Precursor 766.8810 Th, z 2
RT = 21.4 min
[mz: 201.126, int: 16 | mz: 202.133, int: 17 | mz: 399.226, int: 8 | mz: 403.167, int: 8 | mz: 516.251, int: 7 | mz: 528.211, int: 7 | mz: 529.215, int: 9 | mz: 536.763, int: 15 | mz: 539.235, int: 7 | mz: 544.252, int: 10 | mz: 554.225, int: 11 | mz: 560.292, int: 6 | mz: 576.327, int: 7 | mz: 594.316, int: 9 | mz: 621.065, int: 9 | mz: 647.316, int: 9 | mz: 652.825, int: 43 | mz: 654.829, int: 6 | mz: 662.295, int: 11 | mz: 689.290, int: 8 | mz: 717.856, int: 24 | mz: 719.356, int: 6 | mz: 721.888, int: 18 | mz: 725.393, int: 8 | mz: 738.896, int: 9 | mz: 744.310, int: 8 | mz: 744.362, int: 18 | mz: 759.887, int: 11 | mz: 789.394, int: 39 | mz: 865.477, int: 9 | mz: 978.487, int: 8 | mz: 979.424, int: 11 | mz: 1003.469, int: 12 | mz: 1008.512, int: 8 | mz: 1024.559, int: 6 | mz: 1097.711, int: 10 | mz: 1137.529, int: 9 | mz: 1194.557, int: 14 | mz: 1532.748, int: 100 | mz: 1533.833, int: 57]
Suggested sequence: VEIGMDVAASEFHK (good, 90%)
Mods: none
Molecular formula: C67H105N17O22S
Calculated mass: 1531.7341 Da
Precursor error: +8.7 ppm
Matched intensity: 41%
Cleavages seen: 5 of 13
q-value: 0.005
Order not shown by the fragments: V1-E2, I3-G4, M5-V7, E11-K14
Identified fragments: 560.292 y4+; 647.316 y5+; 789.394 y7+; 652.825 y12++; 399.226 b4+; 744.362 b7+; 201.126 a2+; 1532.748 precursor+; 403.167 internal GMDV

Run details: Digestion protease: trypsin. The measurements were made on timsTOF Pro.